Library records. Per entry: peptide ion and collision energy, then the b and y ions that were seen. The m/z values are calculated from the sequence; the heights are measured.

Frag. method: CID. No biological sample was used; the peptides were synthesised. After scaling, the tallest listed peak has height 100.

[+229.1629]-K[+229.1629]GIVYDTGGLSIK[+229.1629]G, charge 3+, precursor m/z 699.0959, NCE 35
294.218, 2 "b1++"
317.210, 1 "y4++"
322.728, 6 "b2++"
379.270, 24 "b3++"
428.805, 19 "b4++"
433.297, 29 "y2"
510.336, 11 "b5++"
546.381, 19 "y3"
567.850, 100 "b6++"
587.428, 3 "b1"
618.374, 26 "b7++"
620.343, 2 "y10++"
633.413, 55 "y4"
644.450, 2 "b2"
646.884, 34 "b8++"
675.395, 40 "b9++"
731.937, 47 "b10++"
746.497, 9 "y5"
757.534, 7 "b3"
775.453, 32 "b11++"
803.519, 16 "y6"
831.995, 9 "b12++"
856.602, 8 "b4"
860.540, 25 "y7"
961.588, 49 "y8"
1019.665, 3 "b5"
1076.615, 9 "y9"
1134.692, 6 "b6"
1239.678, 11 "y10"
1338.747, 3 "y11"
1349.783, 1 "b9"

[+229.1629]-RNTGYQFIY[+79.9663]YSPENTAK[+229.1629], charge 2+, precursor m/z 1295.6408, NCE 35
376.276, 9 "y1"
386.271, 6 "b1"
447.313, 13 "y2"
500.314, 5 "b2"
548.361, 19 "y3"
569.801, 1 "y8++"
601.362, 18 "b3"
605.333, 2 "b8++"
658.383, 27 "b4"
662.403, 38 "y4"
691.316, 2 "y9++"
726.847, 3 "b9++"
791.446, 6 "y5"
808.379, 6 "b10++"
821.447, 30 "b5"
885.421, 13 "y12++"
888.499, 100 "y6"
900.421, 24 "b12++"
949.505, 55 "b6"
964.943, 14 "b13++"
966.953, 11 "y13++"
975.531, 62 "y7"
995.464, 5 "y14++"
1021.964, 13 "b14++"
1045.987, 14 "y15++"
1072.488, 6 "b15++"
1096.574, 35 "b7"
1108.007, 29 "b16++"
1138.594, 42 "y8"
1209.658, 96 "b8"
1381.624, 50 "y9"
1452.687, 16 "b9"
1494.708, 22 "y10"
1615.751, 23 "b10"
1641.776, 20 "y11"
1702.783, 10 "b11"
1769.835, 2 "y12"
1928.878, 23 "b13"
1932.898, 8 "y13"
1989.920, 4 "y14"

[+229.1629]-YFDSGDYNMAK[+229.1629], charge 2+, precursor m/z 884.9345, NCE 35
376.276, 11 "y1"
393.234, 13 "b1"
447.313, 10 "y2"
540.302, 10 "b2"
557.774, 2 "y8++"
578.353, 6 "y3"
655.329, 100 "b3"
692.396, 9 "y4"
742.361, 5 "b4"
799.382, 5 "b5"
855.460, 68 "y5"
914.409, 60 "b6"
970.487, 5 "y6"
1027.508, 9 "y7"
1077.473, 5 "b7"
1114.540, 83 "y8"
1191.516, 8 "b8"
1229.567, 13 "y9"
1322.556, 8 "b9"
1376.635, 18 "y10"
1393.593, 12 "b10"

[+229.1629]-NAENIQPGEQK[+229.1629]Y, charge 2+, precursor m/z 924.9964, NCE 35
344.213, 3 "b1"
415.250, 2 "b2"
539.339, 4 "y2"
544.293, 8 "b3"
658.336, 11 "b4"
667.398, 7 "y3"
753.393, 1 "y11++"
771.420, 17 "b5"
796.440, 2 "y4"
834.459, 100 "b11++"
853.462, 3 "y5"
899.478, 42 "b6"
950.514, 57 "y6"
1053.553, 1 "b8"
1078.573, 8 "y7"
1182.595, 6 "b9"
1191.657, 4 "y8"
1305.700, 7 "y9"
1310.654, 2 "b10"
1434.743, 2 "y10"
1505.780, 2 "y11"

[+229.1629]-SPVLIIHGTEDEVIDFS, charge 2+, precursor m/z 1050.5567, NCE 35
317.202, 1 "b1"
513.323, 3 "b3"
523.832, 1 "b8++"
574.355, 2 "b9++"
626.407, 8 "b4"
638.877, 4 "b10++"
696.390, 13 "b11++"
739.492, 16 "b5"
760.912, 41 "b12++"
810.446, 35 "b13++"
824.367, 2 "y7"
843.933, 1 "y15++"
852.576, 22 "b6"
866.988, 32 "b14++"
892.459, 5 "y16++"
924.501, 100 "b15++"
989.635, 18 "b7"
998.035, 31 "b16++"
1111.479, 2 "y10"
1147.704, 2 "b9"
1248.538, 8 "y11"
1276.746, 3 "b10"
1361.622, 4 "y12"
1391.773, 3 "b11"
1520.816, 2 "b12"
1619.884, 1 "b13"
1783.911, 1 "y16"

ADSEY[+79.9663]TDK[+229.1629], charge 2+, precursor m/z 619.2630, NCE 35
274.103, 7 "b3"
376.276, 36 "y1"
403.146, 13 "b4"
418.194, 7 "y4++"
482.715, 11 "y5++"
491.303, 33 "y2"
526.231, 100 "y6++"
583.744, 12 "y7++"
592.350, 74 "y3"
646.176, 22 "b5"
747.223, 7 "b6"
835.380, 61 "y4"
862.250, 15 "b7"
964.423, 2 "y5"

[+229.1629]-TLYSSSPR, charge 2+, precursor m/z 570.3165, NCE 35
175.119, 12 "y1"
272.172, 15 "y2"
331.218, 26 "b1"
359.204, 6 "y3"
444.302, 34 "b2"
446.236, 8 "y4"
533.268, 25 "y5"
607.365, 32 "b3"
694.397, 33 "b4"
696.331, 48 "y6"
781.429, 36 "b5"
809.415, 65 "y7"
868.461, 100 "b6"
965.514, 10 "b7"

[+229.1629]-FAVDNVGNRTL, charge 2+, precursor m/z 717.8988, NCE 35
377.239, 11 "b1"
389.251, 1 "y3"
448.276, 11 "b2"
503.294, 1 "y4"
547.344, 11 "b3"
560.315, 5 "y5"
601.828, 30 "b9++"
652.351, 19 "b10++"
659.383, 4 "y6"
662.371, 100 "b4"
773.426, 99 "y7"
776.414, 10 "b5"
875.482, 13 "b6"
888.453, 12 "y8"
932.504, 4 "b7"
987.522, 8 "y9"
1046.547, 5 "b8"
1058.559, 16 "y10"

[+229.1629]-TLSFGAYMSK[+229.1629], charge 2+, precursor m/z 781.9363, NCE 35
331.218, 52 "b1"
376.276, 42 "y1"
443.239, 3 "y6++"
444.302, 56 "b2"
463.308, 63 "y2"
531.334, 64 "b3"
594.348, 56 "y3"
616.831, 1 "y9++"
678.402, 36 "b4"
735.424, 52 "b5"
757.412, 78 "y4"
806.461, 57 "b6"
828.449, 31 "y5"
885.470, 100 "y6"
969.524, 52 "b7"
1032.539, 65 "y7"
1100.565, 35 "b8"
1119.571, 98 "y8"
1187.597, 25 "b9"
1232.655, 58 "y9"

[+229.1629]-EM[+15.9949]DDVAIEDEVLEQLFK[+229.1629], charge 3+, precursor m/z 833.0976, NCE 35
359.213, 2 "b1"
376.276, 55 "y1"
523.344, 100 "y2"
617.866, 7 "y8++"
636.428, 25 "y3"
675.379, 9 "y9++"
736.302, 14 "b4"
739.901, 7 "y10++"
764.487, 23 "y4"
796.443, 14 "y11++"
893.529, 16 "y5"
906.408, 11 "b6"
939.009, 2 "y14++"
996.522, 18 "y15++"
1006.613, 14 "y6"
1019.492, 23 "b7"
1070.040, 5 "y16++"
1105.682, 2 "y7"
1148.534, 9 "b8"
1234.724, 2 "y8"
1263.561, 2 "b9"
1392.604, 5 "b10"
1491.672, 7 "b11"
1604.756, 5 "b12"

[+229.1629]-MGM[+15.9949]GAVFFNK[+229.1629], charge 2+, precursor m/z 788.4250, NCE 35
361.211, 36 "b1"
376.276, 100 "y1"
418.232, 17 "b2"
442.266, 1 "y5++"
490.319, 47 "y2"
506.295, 1 "y7++"
565.268, 10 "b3"
608.323, 6 "y9++"
622.289, 16 "b4"
637.387, 48 "y3"
693.326, 41 "b5"
792.395, 4 "b6"
883.524, 35 "y5"
939.463, 23 "b7"
954.561, 12 "y6"
1011.582, 39 "y7"
1086.531, 17 "b8"
1158.618, 5 "y8"
1200.574, 23 "b9"
1215.639, 21 "y9"